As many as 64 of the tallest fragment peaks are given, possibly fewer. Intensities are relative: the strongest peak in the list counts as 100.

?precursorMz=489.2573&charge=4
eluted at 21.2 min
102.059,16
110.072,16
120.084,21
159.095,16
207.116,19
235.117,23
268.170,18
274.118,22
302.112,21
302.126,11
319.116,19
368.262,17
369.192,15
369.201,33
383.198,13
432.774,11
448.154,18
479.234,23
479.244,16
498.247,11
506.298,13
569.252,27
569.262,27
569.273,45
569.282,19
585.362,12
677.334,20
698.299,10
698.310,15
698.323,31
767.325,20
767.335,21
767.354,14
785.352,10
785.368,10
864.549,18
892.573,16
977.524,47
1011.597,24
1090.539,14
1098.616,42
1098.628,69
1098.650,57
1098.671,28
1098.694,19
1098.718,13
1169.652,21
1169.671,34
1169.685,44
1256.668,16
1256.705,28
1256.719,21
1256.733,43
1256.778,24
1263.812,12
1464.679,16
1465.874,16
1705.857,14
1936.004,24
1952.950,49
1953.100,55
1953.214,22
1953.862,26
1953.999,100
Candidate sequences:
1) APVWDESASFLIRKPHT (0.90)
Modified residues: none
Molecular formula: C90H136N24O25
Monoisotopic mass: 1953.0108 Da
Precursor error: -5.5 ppm
Matched intensity: 20%
Bond coverage: 7 of 16
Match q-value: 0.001
Source protein: Extended synaptotagmin-1 (ESYT1, Q9BSJ8)
Location: 842-858
Neutral mass: 1953.000 Da
Fragment annotation:
102.059,16 "?"
110.072,16 "H immonium"
120.084,21 "?"
159.095,16 "?"
207.116,19 "?"
235.117,23 "?"
268.170,18 "b3"
274.118,22 "?"
302.112,21 "?"
302.126,11 "?"
319.116,19 "?"
368.262,17 "?"
369.192,15 "?"
369.201,33 "?"
383.198,13 "?"
432.774,11 "y7²⁺"
448.154,18 "?"
479.234,23 "?"
479.244,16 "?"
498.247,11 "?"
506.298,13 "?"
569.252,27 "?"
569.262,27 "?"
569.273,45 "b5"
569.282,19 "?"
585.362,12 "?"
677.334,20 "?"
698.299,10 "?"
698.310,15 "b6"
698.323,31 "?"
767.325,20 "?"
767.335,21 "b7-H2O"
767.354,14 "?"
785.352,10 "b7"
785.368,10 "?"
864.549,18 "y7"
892.573,16 "?"
977.524,47 "?"
1011.597,24 "y8"
1090.539,14 "?"
1098.616,42 "?"
1098.628,69 "?"
1098.650,57 "y9"
1098.671,28 "?"
1098.694,19 "?"
1098.718,13 "?"
1169.652,21 "?"
1169.671,34 "?"
1169.685,44 "y10"
1256.668,16 "?"
1256.705,28 "y11"
1256.719,21 "?"
1256.733,43 "?"
1256.778,24 "?"
1263.812,12 "?"
1464.679,16 "?"
1465.874,16 "?"
1705.857,14 "?"
1936.004,24 "?"
1952.950,49 "?"
1953.100,55 "?"
1953.214,22 "?"
1953.862,26 "?"
1953.999,100 "?"

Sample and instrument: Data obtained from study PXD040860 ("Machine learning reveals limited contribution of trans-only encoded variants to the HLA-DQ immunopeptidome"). Species sampled: Homo sapiens. Sample conditions: run type: fraction series; strain: IHW09072; material: HLA-homozygous B lymphoblastoid cells; medium: RPMI with 15% fetal bovine serum and sodium pyruvate; extract: HLA-DQ-bound peptides (SPVL3 antibody affinity eluate); fraction: RP-HPLC fraction 23. The experiment did not involve protease digestion of the sample. Note that the instrument was TripleTOF 5600.